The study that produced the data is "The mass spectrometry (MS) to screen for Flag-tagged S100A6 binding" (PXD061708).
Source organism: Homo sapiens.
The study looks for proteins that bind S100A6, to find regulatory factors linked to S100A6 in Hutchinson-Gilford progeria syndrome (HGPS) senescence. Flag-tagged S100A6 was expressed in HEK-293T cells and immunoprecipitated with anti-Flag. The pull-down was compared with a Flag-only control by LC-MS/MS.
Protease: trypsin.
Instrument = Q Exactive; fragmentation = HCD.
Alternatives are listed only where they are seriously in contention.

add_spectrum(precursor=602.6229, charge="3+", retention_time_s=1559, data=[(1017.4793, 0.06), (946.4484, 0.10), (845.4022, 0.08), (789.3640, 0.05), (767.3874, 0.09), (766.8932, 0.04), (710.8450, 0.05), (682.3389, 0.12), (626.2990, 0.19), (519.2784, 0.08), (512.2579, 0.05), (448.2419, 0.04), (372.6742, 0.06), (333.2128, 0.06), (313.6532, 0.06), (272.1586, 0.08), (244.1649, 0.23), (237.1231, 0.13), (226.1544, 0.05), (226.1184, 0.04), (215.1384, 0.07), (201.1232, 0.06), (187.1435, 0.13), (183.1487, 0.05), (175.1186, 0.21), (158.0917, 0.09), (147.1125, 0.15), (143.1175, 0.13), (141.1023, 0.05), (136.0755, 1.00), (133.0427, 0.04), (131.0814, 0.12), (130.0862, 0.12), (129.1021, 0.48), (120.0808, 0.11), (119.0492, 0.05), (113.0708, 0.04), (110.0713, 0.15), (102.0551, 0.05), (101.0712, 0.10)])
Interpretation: VSAISSNGGSTYYADSVK, 90%
PTMs: none
Molecular formula: C77H120N20O30
Backbone bonds with an ion: 7 of 17
Measured neutral mass: 1804.847 Da
Labelled peaks:
136.0755	immonium Y
129.1021	y1-H2O
147.1125	y1
682.3389	y6
130.0862	y1-NH3
946.4484	y8
519.2784	y5
272.1586	int SAI
845.4022	y7
333.2128	y3
448.2419	y4